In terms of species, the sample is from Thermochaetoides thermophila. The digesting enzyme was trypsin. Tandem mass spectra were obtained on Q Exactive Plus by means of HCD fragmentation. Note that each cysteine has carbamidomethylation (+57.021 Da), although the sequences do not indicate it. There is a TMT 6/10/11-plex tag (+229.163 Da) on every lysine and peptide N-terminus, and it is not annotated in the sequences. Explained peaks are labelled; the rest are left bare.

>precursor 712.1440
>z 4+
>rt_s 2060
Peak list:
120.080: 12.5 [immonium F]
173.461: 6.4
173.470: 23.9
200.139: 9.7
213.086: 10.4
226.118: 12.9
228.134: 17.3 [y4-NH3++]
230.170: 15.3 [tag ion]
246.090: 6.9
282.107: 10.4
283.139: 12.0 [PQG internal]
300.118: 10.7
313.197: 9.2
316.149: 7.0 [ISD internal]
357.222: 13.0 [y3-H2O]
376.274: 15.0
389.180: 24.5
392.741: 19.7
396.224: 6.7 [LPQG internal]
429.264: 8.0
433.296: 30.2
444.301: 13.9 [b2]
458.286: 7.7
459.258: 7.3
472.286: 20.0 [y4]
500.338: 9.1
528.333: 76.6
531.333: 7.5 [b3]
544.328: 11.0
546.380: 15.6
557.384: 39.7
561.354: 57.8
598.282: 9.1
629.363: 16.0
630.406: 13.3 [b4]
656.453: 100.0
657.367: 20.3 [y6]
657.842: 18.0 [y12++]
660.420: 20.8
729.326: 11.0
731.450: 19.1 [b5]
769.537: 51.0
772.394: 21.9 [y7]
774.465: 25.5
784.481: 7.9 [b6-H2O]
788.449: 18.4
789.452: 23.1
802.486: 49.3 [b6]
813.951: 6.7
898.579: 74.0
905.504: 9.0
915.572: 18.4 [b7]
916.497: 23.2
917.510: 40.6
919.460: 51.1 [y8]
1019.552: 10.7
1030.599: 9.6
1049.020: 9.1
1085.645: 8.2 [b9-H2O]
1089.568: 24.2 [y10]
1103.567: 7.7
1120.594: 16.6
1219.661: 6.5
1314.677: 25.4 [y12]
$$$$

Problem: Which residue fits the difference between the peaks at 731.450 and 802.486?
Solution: For a gap of 71.036, the match is alanine (A), with residue mass 71.037.

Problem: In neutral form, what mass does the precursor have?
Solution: Applying (m/z − 1.00728) × 4 yields 2844.547 Da.

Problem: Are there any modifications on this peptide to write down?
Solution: Modifications to report: none.

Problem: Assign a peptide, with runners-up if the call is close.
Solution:
  LTSVTALSTISDLPQGIFDNAPTVR: confident

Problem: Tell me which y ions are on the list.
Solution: y4, y6, y7, y8, y10 and y12.

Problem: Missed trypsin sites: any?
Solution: Missed cleavages: none.

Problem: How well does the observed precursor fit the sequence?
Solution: The calculated m/z comes out at 712.1432, for an error of +1.2 ppm.